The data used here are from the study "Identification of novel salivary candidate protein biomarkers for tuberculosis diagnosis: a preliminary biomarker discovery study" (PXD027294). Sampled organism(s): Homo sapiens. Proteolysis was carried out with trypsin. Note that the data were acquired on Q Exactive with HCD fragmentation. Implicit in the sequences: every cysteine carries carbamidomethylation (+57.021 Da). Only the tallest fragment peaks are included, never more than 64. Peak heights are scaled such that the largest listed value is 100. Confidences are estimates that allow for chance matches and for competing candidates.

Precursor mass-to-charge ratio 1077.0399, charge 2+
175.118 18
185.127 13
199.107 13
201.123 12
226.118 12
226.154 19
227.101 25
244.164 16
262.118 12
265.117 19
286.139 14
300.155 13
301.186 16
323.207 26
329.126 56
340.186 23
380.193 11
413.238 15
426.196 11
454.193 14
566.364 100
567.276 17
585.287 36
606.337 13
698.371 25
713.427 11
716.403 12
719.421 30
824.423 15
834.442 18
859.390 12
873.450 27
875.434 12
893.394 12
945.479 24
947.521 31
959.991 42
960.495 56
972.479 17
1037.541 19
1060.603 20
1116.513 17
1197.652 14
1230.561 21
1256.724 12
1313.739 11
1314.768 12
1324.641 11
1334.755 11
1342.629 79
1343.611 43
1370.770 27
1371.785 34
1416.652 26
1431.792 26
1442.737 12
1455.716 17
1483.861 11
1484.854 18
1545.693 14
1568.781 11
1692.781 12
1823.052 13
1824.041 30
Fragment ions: 286.14 -> b_3 | 300.16 -> int LGE | 301.19 -> y_3 | 340.19 -> int LPE | 413.24 -> int LGEL | 454.19 -> b_5-H2O | 567.28 -> b_6-H2O | 585.29 -> b_6 | 698.37 -> b_7 | 873.45 -> y_9 | 1037.54 -> b_10 | 1342.63 -> y_13 | 1455.72 -> y_14 | 1568.78 -> y_15
Peptide: S(fo)GLGELILPENEPGSSIMPGK (confidence 0.35) / (fo)-SGLGELILPENEPGSSIMPGK (confidence 0.05)